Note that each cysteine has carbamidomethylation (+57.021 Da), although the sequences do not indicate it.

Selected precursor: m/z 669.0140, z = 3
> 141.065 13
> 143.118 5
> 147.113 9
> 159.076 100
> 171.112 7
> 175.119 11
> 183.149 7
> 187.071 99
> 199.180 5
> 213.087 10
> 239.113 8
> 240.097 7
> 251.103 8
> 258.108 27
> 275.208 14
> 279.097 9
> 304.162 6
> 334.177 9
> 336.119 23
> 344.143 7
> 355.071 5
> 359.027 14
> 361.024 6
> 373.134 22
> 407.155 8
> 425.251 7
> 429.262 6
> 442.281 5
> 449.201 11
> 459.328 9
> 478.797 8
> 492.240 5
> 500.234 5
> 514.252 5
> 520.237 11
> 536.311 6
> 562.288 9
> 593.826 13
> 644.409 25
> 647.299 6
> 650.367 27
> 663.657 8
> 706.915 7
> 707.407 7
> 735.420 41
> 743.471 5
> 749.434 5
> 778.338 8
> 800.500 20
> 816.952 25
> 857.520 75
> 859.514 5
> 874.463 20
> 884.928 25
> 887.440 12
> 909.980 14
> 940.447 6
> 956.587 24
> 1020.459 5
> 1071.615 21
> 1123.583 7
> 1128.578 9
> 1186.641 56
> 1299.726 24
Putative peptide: DAADYGLIDDVGGVGQAIKK
Confidence: 99%
Competing matches: -
Modifications: none | Cleavages seen: 16 of 19 | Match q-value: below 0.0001 | Source protein: TepA (BATR1942_06200, A0ABM5LWH2) | Position in protein: 209-228
Fragment matches:
> 141.065 13 "?"
> 143.118 5 "int(GL-28)"
> 147.113 9 "y1"
> 159.076 100 "a2"
> 171.112 7 "int(GL)"
> 175.119 11 "?"
> 183.149 7 "?"
> 187.071 99 "b2"
> 199.180 5 "?"
> 213.087 10 "?"
> 239.113 8 "?"
> 240.097 7 "b3-18"
> 251.103 8 "int(DY-28)"
> 258.108 27 "b3"
> 275.208 14 "y2"
> 279.097 9 "int(DY)"
> 304.162 6 "?"
> 334.177 9 "int(YGL)"
> 336.119 23 "int(DYG)"
> 344.143 7 "int(IDD)"
> 355.071 5 "?"
> 359.027 14 "?"
> 361.024 6 "?"
> 373.134 22 "b4"
> 407.155 8 "int(ADYG)"
> 425.251 7 "?"
> 429.262 6 "y9^2"
> 442.281 5 "?"
> 449.201 11 "int(DYGL)"
> 459.328 9 "y4"
> 478.797 8 "y10^2"
> 492.240 5 "?"
> 500.234 5 "?"
> 514.252 5 "?"
> 520.237 11 "?"
> 536.311 6 "y11^2"
> 562.288 9 "?"
> 593.826 13 "y12^2"
> 644.409 25 "y6"
> 647.299 6 "?"
> 650.367 27 "y13^2"
> 663.657 8 "?"
> 706.915 7 "y14^2"
> 707.407 7 "?"
> 735.420 41 "y15^2"
> 743.471 5 "y7"
> 749.434 5 "?"
> 778.338 8 "?"
> 800.500 20 "y8"
> 816.952 25 "y16^2"
> 857.520 75 "y9"
> 859.514 5 "?"
> 874.463 20 "y17^2"
> 884.928 25 "?"
> 887.440 12 "?"
> 909.980 14 "y18^2"
> 940.447 6 "?"
> 956.587 24 "y10"
> 1020.459 5 "?"
> 1071.615 21 "y11"
> 1123.583 7 "?"
> 1128.578 9 "?"
> 1186.641 56 "y12"
> 1299.726 24 "y13"

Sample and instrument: Species of origin: Bacillus atrophaeus ATCC 9372. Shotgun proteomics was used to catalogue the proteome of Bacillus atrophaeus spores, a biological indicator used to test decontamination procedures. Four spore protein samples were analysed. Experimental condition: strain: ATCC 9372; material: spores; extract: SDS-PAGE single band, trypsin digest. The peptides come from proteins digested with trypsin. Analysis was carried out on Q Exactive HF.